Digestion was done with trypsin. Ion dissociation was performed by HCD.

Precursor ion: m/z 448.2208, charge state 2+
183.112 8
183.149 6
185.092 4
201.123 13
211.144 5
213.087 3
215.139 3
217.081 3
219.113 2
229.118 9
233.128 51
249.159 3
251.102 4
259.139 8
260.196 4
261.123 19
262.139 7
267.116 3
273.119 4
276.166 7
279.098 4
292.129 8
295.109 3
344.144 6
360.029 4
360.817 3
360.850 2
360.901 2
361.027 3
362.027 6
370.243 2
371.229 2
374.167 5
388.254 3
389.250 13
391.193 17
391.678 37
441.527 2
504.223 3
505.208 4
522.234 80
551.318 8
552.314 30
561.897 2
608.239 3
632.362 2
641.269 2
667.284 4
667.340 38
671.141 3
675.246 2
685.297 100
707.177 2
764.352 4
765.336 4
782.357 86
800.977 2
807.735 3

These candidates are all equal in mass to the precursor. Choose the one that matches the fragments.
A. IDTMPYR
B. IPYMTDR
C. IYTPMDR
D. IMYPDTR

(B)
Tally of matched b and y ions: 3 for A, 6 for B, 2 for C and 4 for D.

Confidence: firm, 99%
Explained peaks:
ion	m/z
y5	685.297
y6	782.357
y4	522.234
PY-CO internal	233.128
y6^2	391.678
PY internal	261.123
y3	391.193
a2	183.149
y3-NH3	374.167
b2	211.144
y5-H2O	667.284
y2-NH3	273.119
y4-NH3	505.208
TD internal	217.081
YM-CO internal	267.116
YM internal	295.109
PYMTD internal	608.239
y4-H2O	504.223
Probably mixed in: LDDYLTR, charge 2, m/z 448.23; its peaks: b2 229.118, y2 276.166, b3 344.144, y3 389.250, y4 552.314, y5 667.340